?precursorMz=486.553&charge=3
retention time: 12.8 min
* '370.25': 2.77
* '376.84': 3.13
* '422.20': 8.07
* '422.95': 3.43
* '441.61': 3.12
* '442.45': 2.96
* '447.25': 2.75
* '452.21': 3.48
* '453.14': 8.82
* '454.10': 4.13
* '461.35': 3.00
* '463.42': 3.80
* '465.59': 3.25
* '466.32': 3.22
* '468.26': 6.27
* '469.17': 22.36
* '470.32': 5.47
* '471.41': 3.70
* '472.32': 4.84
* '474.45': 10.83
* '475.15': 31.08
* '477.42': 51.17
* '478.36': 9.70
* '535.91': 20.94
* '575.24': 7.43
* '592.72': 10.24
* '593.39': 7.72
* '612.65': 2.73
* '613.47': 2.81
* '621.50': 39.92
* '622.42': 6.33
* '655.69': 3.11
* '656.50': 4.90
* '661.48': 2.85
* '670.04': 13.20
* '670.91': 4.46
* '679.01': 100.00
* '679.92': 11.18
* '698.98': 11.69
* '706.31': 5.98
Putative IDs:
1. TN[+0.9840]GNVQHMNANEK | 85%
2. TNGN[+0.9840]VQHMNANEK | 10%
The fragments leave the site open.
PTMs: deamidation on N2
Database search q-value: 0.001
Measured neutral mass: 1456.637 Da
Residues whose order the peaks leave open: V5-Q6, A10-K13
Peak annotations (top candidate):
422.20,y7^2
453.14,y12^3
461.35,y4
469.17,b5-H2O
470.32,b5-H2O+i
477.42,y8-H2O^2
535.91,y9^2
575.24,y5
592.72,y10^2
621.50,y11^2
670.04,y12-H2O^2
679.01,y12^2
706.31,y6

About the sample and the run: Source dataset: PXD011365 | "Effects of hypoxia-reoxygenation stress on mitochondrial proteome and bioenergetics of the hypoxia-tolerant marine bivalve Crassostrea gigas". The analysed material came from Magallana gigas. Conditions of this sample: material: gill mitochondria; extract: phosphoprotein-enriched mitochondrial proteins. The enzyme used for digestion was trypsin. Fragmented using CID. Fragment tolerance: 0.5 m/z.